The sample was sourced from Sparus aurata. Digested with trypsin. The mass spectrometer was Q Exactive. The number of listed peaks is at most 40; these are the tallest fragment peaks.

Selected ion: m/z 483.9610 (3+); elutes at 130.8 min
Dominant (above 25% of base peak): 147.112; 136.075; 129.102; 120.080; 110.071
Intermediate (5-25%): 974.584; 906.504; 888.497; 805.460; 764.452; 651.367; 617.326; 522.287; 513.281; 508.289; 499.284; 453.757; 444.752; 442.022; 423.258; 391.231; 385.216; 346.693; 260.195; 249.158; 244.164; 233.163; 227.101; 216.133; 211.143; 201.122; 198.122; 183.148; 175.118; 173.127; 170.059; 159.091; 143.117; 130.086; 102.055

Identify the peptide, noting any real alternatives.
1. LFSKPILEVYLK [99%]

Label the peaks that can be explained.
immonium E: 102.055
immonium F: 120.080
y(1)-H2O: 129.102
y(1)-NH3: 130.086
immonium Y: 136.075
y(1): 147.112
internal PI-CO: 183.148
internal SK-H2O: 198.122
internal PI: 211.143
internal SK: 216.133
a(2): 233.163
y(2): 260.195
y(3): 423.258
y(5): 651.367
y(6): 764.452
y(8): 974.584

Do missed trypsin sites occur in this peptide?
It has none.

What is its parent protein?
Rapunzel (rpz, A0A671W1X8), residues 152 to 163.